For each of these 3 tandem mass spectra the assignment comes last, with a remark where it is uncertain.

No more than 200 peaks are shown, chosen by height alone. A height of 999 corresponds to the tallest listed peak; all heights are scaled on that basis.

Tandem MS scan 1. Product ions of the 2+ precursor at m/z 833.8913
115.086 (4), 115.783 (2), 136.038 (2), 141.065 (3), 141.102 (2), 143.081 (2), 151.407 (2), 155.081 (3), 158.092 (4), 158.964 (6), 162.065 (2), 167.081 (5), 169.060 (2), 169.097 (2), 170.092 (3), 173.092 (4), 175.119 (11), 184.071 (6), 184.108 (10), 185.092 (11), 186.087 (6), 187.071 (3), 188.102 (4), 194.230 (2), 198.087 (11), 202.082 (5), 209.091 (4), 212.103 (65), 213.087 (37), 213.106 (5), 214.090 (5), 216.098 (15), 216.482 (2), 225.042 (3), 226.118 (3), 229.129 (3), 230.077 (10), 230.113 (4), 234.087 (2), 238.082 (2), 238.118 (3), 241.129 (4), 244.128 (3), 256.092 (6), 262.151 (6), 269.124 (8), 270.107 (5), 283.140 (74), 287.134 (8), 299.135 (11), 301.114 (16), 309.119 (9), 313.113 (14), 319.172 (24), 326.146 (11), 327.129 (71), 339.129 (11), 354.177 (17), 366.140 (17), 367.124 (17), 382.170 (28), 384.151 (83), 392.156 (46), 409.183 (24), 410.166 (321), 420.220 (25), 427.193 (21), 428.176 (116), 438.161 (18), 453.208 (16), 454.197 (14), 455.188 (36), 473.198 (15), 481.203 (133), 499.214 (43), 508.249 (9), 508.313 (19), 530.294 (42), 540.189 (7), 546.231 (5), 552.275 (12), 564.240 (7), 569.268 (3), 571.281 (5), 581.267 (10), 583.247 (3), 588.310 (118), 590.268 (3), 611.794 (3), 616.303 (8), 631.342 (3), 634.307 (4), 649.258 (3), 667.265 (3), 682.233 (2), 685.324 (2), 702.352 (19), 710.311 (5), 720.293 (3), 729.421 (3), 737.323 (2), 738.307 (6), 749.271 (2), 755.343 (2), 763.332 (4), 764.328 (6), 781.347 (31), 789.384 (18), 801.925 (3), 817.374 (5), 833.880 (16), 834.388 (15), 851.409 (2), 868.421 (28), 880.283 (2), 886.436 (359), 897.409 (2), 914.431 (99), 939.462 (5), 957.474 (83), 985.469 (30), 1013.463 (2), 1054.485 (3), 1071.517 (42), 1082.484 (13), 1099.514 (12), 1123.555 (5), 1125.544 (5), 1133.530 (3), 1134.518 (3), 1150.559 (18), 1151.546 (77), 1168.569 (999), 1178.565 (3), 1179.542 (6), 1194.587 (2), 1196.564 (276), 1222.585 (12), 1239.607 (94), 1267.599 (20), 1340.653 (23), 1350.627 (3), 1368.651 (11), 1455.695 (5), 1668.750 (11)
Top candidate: none found
Observed mass: 1665.768 Da

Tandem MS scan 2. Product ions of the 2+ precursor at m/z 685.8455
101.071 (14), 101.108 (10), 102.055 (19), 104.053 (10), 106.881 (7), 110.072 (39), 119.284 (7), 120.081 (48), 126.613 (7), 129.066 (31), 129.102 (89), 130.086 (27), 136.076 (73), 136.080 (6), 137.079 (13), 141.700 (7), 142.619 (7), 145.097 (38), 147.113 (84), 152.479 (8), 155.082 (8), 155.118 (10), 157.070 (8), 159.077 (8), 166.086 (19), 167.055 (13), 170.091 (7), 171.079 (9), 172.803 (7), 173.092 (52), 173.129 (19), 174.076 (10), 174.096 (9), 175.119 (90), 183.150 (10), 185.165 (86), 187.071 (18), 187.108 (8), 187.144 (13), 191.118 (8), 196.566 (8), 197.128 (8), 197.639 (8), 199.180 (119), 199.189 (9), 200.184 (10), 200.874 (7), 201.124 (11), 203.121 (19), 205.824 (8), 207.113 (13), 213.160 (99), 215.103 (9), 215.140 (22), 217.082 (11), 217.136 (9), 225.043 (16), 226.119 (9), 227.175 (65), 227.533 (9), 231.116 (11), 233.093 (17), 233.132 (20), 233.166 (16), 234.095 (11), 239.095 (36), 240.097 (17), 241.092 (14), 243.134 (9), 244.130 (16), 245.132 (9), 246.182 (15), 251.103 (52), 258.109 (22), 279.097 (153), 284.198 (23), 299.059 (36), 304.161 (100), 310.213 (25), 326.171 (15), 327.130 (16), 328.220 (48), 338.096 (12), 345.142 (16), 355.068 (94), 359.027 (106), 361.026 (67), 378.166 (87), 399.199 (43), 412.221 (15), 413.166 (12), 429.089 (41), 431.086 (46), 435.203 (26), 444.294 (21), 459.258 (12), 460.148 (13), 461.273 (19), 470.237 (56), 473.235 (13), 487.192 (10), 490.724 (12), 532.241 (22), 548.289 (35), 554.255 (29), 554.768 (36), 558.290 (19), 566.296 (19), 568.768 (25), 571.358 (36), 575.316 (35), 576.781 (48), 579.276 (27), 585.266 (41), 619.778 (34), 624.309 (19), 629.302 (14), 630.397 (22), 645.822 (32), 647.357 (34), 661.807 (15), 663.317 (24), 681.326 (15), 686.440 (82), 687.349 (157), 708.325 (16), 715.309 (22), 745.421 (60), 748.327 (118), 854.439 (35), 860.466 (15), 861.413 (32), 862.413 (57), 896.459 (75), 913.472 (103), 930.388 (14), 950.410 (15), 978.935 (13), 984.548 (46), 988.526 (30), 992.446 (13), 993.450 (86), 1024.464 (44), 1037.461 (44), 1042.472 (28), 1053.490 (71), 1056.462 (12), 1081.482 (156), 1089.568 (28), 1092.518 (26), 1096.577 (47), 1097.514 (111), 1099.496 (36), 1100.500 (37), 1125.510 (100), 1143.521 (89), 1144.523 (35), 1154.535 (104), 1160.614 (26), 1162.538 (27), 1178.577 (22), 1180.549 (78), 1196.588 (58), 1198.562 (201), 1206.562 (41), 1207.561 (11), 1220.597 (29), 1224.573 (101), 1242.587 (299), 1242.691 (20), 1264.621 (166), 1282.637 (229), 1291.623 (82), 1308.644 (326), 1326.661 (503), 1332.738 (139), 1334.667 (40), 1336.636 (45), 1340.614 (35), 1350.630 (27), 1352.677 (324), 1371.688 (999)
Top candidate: LITLTTDNNTVK with a calcium ion in place of two protons (+37.947 Da) (unlocalised)
Confidence: 0.40
Observed mass: 1369.676 Da
Peak labels:
| m/z | ion |
|---|---|
| 101.108 | imm. K |
| 129.102 | y1-H2O |
| 130.086 | y1-NH3 |
| 147.113 | y1 |
| 199.180 | a2 |
| 200.184 | a2 isotope |
| 227.175 | b2 |
| 246.182 | y2 |
| 310.213 | b3-H2O |
| 328.220 | b3 |
| 461.273 | y4 |
| 558.290 | y5-NH3 |
| 575.316 | y5 |
| 629.302 | y11^2 |
| 930.388 | y8 |
| 1024.464 | b9 |
| 1097.514 | a10 |
| 1125.510 | b10 |
| 1196.588 | a11 |
| 1206.562 | b11-H2O |
| 1207.561 | b11-H2O isotope |
| 1224.573 | b11 |

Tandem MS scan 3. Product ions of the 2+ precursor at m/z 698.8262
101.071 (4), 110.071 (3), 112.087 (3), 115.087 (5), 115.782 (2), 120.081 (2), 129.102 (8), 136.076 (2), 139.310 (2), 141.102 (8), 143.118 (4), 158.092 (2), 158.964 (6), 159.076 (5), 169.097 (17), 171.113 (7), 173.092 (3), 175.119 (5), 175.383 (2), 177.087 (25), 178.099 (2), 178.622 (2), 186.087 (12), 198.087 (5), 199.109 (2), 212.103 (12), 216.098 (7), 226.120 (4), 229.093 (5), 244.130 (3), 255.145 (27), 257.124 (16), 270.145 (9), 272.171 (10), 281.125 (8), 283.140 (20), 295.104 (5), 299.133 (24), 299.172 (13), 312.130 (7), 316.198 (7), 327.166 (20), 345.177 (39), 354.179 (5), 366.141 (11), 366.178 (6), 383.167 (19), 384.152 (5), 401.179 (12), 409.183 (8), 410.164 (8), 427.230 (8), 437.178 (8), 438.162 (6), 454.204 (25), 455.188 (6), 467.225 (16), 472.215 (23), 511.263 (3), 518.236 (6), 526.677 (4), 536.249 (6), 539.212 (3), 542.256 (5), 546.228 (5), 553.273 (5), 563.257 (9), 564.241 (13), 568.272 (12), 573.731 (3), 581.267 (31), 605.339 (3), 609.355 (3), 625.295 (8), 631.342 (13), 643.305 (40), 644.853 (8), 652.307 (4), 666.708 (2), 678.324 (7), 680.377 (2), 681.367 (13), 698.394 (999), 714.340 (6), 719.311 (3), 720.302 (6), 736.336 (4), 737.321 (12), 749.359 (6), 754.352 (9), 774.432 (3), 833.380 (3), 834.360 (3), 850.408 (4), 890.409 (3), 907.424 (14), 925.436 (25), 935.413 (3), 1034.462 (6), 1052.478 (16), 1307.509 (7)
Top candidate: ANNTAPNAPSNPATG
Confidence: 0.99
PTMs: none
Share of listed intensity explained: 24%
Taxon: Candidatus Nitrosocaldus
Observed mass: 1395.638 Da
Peak labels:
| m/z | ion |
|---|---|
| 158.092 | a2 |
| 159.076 | y2-H2O |
| 177.087 | y2 |
| 186.087 | b2 |
| 270.145 | internal TAP |
| 281.125 | internal PSN-H2O |
| 283.140 | internal APN |
| 299.133 | internal PSN |
| 327.166 | y4-H2O |
| 345.177 | y4 |
| 354.179 | internal APNA |
| 383.167 | b4-H2O |
| 384.152 | b4-NH3 |
| 401.179 | b4 |
| 454.204 | b5-H2O |
| 455.188 | b5-NH3 |
| 467.225 | internal PNAPS |
| 472.215 | b5 |
| 568.272 | internal PSNPAT |
| 581.267 | internal PNAPSN |
| 625.295 | y7-H2O |
| 643.305 | y7 |
| 714.340 | y8 |
| 736.336 | b8-H2O |
| 737.321 | b8-NH3 |
| 754.352 | b8 |
| 907.424 | y10-H2O |
| 925.436 | y10 |
| 1034.462 | b11-H2O |
| 1052.478 | b11 |

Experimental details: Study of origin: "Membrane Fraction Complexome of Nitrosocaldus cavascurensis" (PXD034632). This one is from Candidatus Nitrosocaldus cavascurensis. Digestion protease: trypsin. These spectra were measured on Q Exactive HF. Charge deconvolution was applied to those fragments whose charge was readable.